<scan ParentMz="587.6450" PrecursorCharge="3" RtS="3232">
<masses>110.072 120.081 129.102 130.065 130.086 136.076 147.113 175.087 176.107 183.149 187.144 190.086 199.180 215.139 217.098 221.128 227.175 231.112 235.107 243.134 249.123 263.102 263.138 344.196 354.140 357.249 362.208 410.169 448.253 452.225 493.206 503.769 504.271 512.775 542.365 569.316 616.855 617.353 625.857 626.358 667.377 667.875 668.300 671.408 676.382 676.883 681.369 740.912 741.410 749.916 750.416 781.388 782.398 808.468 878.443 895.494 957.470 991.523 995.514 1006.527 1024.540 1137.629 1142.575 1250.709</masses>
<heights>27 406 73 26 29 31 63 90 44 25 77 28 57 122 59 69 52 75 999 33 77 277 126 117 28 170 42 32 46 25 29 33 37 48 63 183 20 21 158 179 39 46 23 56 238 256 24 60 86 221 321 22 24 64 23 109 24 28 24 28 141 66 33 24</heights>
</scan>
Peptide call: DFFTLIESHEGKPLK
Est. probability: 99%
PTMs: none; Matched intensity: 89%; Bonds covered: 11 of 14; Protein: Golgi reassembly-stacking protein 1 (GORASP1, Q9BQQ3); Observed mass: 1759.913 Da; Residues whose order the peaks leave open: D1-F2, G11-K12, P13-L14
Peak identities: [(147.113, "y1 +K"), (357.249, "y3 +PL"), (542.365, "y5 +GK"), (671.408, "y6 +E"), (808.468, "y7 +H"), (895.494, "y8 +S"), (448.253, "y8++"), (1024.540, "y9 +E"), (512.775, "y9++"), (1137.629, "y10 +I"), (569.316, "y10++"), (1250.709, "y11 +L"), (625.857, "y11++"), (676.382, "y12++ +T"), (749.916, "y13++ +F"), (263.102, "b2 +DF"), (410.169, "b3 +F"), (129.102, "y1-H2O"), (130.086, "y1-NH3"), (1006.527, "y9-H2O"), (503.769, "y9-H2O++"), (616.855, "y11-H2O++"), (667.377, "y12-H2O++"), (740.912, "y13-H2O++"), (741.410, "y13-NH3++"), (493.206, "b4-H2O"), (235.107, "a2"), (187.144, "int(TL-CO)"), (199.180, "int(LI-CO)"), (215.139, "int(TL)"), (221.128, "int(FT-CO)"), (227.175, "int(LI)"), (231.112, "int(FT-H2O)"), (243.134, "int(IE)"), (249.123, "int(FT)"), (344.196, "int(FTL-H2O)"), (354.140, "int(ESH)"), (362.208, "int(FTL)"), (452.225, "int(HEGK)"), (110.072, "imm(H)"), (120.081, "imm(F)"), (504.271, "y9-H2O++ iso1"), (617.353, "y11-H2O++ iso1"), (626.358, "y11++ iso1"), (667.875, "y12-H2O++ iso1"), (676.883, "y12++ iso1"), (750.416, "y13++ iso1")]

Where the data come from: In terms of species, the sample is from Homo sapiens. The data were collected using HCD fragmentation.